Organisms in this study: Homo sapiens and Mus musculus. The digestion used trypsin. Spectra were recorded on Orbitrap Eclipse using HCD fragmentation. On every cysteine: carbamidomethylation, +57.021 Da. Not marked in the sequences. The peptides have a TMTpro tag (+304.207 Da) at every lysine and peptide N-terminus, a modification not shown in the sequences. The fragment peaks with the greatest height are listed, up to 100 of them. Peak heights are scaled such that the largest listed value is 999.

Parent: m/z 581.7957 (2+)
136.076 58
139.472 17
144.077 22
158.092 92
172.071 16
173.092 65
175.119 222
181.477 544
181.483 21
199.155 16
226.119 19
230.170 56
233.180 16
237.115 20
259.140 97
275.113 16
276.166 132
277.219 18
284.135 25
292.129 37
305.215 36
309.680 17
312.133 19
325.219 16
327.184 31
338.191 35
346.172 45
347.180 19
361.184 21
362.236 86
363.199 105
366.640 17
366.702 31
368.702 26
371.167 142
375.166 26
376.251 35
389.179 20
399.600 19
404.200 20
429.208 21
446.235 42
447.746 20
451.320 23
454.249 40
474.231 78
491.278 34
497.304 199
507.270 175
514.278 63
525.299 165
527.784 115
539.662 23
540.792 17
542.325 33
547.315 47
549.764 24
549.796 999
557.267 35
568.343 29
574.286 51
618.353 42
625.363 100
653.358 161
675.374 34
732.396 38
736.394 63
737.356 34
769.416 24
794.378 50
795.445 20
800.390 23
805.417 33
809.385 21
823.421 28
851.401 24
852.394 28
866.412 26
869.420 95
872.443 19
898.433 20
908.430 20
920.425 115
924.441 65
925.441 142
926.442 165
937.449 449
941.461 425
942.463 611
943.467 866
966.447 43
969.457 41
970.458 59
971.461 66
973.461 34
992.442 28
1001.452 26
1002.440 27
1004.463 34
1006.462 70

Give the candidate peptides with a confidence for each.
GYQM(ox)STR, probability 98%

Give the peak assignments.
parent-64^2+ = 549.80; y1 = 175.12; a2 = 497.30; b2 = 525.30; b3 = 653.36; y2 = 276.17; y3 = 363.20; a3 = 625.36; y2-17 = 259.14; b5-18 = 869.42; y1-17 = 158.09; b1 = 362.24; b6-18 13C = 971.46; b4-64 = 736.39; b6-18 = 970.46; immonium Y = 136.08; y3-17 = 346.17; y4-64 = 446.24; cleaved tag = 305.22; y6-64 = 737.36; b5-64 = 823.42; b4 = 800.39

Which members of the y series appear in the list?
y1, y2 and y3.

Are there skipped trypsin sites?
Missed cleavages: none.

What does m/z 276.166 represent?
The peak at m/z 276.166 is the ion y2, which here means the last 2 residues (TR), charge 1+.